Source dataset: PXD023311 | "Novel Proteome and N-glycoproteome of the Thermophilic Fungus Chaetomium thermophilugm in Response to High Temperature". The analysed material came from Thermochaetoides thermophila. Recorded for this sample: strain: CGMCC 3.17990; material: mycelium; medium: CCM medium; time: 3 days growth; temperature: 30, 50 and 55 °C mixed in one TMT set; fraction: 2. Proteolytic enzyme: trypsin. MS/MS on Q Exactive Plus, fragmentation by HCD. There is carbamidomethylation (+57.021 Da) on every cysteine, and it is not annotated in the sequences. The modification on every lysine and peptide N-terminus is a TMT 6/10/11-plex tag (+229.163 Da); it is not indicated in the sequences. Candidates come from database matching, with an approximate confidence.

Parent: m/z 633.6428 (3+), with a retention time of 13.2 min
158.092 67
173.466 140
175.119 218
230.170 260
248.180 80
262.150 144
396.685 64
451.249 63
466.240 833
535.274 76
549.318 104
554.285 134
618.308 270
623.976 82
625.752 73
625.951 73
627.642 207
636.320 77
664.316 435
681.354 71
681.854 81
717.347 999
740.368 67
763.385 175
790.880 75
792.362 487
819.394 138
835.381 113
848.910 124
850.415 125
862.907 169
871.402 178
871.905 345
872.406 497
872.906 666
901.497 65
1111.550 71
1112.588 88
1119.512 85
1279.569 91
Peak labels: 175.12 -> y1 +R, 262.15 -> y2 +S, 466.24 -> y4 +FG, 792.36 -> y7 +PND, 396.69 -> y7 2+, 618.31 -> y11 2+, 535.27 -> b3 +SMS, 664.32 -> b4 +E, 763.39 -> b5 +V, 850.42 -> b6 +S, 554.29 -> b8 2+ +TR, 717.35 -> b11 2+ +PND, 790.88 -> b12 2+ +F, 819.39 -> b13 2+ +G, 862.91 -> b14 2+ +S, 158.09 -> y1-NH3, 1119.51 -> y10-NH3, 636.32 -> a4, 627.64 -> parent-H2O 3+, 230.17 -> tag ion
Possible peptides:
1. SMSEVSTRPNDFGSR (secure)
Formula: C75[13C]4H128N23[15N]O28S | Monoisotopic mass: 1897.9155 Da | Error: -4.7 ppm | Backbone bonds with an ion: 9 of 14 | Species: Chaetomium thermophilum